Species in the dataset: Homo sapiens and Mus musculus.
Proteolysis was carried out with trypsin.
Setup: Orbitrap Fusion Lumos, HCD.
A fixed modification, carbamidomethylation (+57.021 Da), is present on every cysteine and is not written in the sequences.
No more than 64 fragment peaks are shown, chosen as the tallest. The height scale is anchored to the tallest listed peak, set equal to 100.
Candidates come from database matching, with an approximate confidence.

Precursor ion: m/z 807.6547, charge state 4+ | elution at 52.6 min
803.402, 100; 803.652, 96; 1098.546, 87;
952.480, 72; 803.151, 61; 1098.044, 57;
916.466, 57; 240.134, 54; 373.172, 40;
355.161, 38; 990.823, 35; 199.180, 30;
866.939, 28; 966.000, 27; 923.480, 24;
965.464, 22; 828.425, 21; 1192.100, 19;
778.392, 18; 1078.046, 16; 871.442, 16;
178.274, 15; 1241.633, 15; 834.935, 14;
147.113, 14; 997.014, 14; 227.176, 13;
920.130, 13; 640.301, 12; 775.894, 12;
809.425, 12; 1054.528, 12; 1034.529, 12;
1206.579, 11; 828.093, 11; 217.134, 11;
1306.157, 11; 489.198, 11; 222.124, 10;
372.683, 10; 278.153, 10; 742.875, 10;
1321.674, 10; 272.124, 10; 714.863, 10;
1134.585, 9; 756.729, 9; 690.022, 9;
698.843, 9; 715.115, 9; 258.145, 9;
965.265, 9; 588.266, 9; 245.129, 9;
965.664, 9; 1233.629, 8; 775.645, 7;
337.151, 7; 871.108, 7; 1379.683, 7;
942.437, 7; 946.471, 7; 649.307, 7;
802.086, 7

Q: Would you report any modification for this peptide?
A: The answer is no.

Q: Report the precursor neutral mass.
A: Neutral mass: 3226.590 Da; formula: (m/z − 1.00728) × 4.

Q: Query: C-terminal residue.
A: Lysine, i.e. K.

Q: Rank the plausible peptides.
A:
- EKDPFEVDLSHVYLAYTEESLRQSLMK (confidence 99%)

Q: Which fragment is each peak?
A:
803.402 → parent-NH3++++
803.652 → parent-NH3++++ M+1
952.480 → y24+++
803.151 → parent-H2O++++
916.466 → y15++
240.134 → b2-H2O
373.172 → b3
355.161 → b3-H2O
990.823 → y25+++
966.000 → y16++
828.425 → y21+++ M+1
1192.100 → y20++
778.392 → y13++
1078.046 → y18++
871.442 → y22+++ M+1
1241.633 → y21++
834.935 → y14++
147.113 → y1
920.130 → y23+++
640.301 → b11-H2O++
1034.529 → y17++
828.093 → y21+++
217.134 → int(PF-CO)
1306.157 → y22++
489.198 → int(DPFE)
278.153 → y2
742.875 → y12++
1321.674 → y11
1134.585 → y19++
756.729 → y19+++
690.022 → y17+++
698.843 → b12++
258.145 → b2
588.266 → int(PFEVD)
245.129 → int(PF)
871.108 → y22+++
1379.683 → y23++
649.307 → b11++

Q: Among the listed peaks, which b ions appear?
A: b2, b3, b11 and b12.

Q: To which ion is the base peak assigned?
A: mz=803.402; ion=parent-NH3++++; description=the whole peptide after loss of ammonia

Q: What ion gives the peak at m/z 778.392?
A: The peak at m/z 778.392 comes from y13++, that is, the last 13 residues (AYTEESLRQSLMK), charge 2+.